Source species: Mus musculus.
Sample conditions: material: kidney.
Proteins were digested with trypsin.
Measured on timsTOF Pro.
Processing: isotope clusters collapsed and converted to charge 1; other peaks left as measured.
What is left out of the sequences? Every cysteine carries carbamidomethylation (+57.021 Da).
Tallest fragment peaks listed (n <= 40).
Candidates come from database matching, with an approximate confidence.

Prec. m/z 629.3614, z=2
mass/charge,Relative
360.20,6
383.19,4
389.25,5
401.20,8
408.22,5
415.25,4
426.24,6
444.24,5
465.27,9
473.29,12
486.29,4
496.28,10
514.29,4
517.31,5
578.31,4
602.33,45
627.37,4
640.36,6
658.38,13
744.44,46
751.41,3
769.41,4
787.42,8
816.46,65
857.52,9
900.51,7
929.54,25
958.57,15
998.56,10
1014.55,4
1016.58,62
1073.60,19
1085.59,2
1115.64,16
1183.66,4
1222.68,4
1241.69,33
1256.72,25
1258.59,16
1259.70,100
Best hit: AIDTIINQK[+86.0368]R
Reliability: 90%
Modifications: hydroxyisobutyrylation on K9
Calculated mass: 1256.7088 Da
Intensity explained: 21%
Cleavages seen: 7 of 9
Precursor neutral mass: 1256.708 Da
Specificity: one end was not made by the enzyme
Annotated peaks: 383.19 is b4-18, 389.25 is y2, 401.20 is b4, 486.29 is a5, 496.28 is b5-18, 514.29 is b5, 517.31 is y3, 627.37 is b6, 744.44 is y5, 857.52 is y6, 958.57 is y7, 1073.60 is y8